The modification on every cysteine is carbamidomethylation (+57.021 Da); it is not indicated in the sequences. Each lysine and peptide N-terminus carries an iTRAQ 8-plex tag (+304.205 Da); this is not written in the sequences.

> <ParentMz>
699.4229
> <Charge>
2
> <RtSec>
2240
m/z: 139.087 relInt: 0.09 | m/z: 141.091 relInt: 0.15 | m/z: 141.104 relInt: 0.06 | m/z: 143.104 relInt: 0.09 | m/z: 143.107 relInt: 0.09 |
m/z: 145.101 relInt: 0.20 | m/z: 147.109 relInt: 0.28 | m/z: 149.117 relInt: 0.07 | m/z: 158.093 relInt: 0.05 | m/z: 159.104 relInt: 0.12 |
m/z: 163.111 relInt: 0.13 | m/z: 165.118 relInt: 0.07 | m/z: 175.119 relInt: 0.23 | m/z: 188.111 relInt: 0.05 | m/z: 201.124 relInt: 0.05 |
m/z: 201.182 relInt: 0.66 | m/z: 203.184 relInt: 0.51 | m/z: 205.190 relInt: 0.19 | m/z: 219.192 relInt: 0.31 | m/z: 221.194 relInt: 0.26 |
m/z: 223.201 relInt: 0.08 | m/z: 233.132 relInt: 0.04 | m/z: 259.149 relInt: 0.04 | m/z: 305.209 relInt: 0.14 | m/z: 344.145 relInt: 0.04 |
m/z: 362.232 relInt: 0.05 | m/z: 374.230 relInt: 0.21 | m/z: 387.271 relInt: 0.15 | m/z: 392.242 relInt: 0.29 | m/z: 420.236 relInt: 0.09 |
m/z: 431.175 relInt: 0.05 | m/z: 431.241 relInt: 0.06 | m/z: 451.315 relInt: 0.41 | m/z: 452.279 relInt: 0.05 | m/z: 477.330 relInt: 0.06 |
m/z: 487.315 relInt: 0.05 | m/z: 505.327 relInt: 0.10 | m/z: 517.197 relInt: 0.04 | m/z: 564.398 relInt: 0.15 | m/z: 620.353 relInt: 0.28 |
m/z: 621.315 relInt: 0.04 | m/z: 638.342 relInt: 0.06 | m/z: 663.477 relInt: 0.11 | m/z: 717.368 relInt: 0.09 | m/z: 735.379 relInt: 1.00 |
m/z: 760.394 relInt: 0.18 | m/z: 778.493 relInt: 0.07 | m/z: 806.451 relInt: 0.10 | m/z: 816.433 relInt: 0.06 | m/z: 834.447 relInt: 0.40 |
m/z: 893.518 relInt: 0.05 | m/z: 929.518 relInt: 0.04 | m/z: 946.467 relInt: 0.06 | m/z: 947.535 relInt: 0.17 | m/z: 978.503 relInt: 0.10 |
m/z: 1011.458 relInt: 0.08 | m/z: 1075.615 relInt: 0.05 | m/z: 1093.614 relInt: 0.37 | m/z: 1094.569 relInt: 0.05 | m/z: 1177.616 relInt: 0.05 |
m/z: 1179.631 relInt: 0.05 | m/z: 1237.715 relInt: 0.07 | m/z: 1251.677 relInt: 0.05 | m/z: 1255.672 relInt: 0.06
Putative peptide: SLDDVIK
Posterior probability: 99%
Molecular formula: C48[13C]14H108N14[15N]2O19; Calculated mass: 1396.8387 Da; Precursor error: -5.3 ppm; Matched intensity: 38%; Measured neutral mass: 1396.831 Da; Order not fixed by the main ion series: none
Assignments: 451.315 is y1, 564.398 is y2, 663.477 is y3, 778.493 is y4, 893.518 is y5, 392.242 is b1, 505.327 is b2, 620.353 is b3, 735.379 is b4, 834.447 is b5, 947.535 is b6, 487.315 is b2-H2O, 717.368 is b4-H2O, 816.433 is b5-H2O, 929.518 is b6-H2O, 477.330 is a2, 806.451 is a5, 344.145 is internal LDD, 305.209 is intact tag

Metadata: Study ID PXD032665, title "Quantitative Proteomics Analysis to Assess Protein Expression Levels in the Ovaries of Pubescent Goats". The sample comes from Capra hircus. For digestion, trypsin was used. Measured on Q Exactive HF.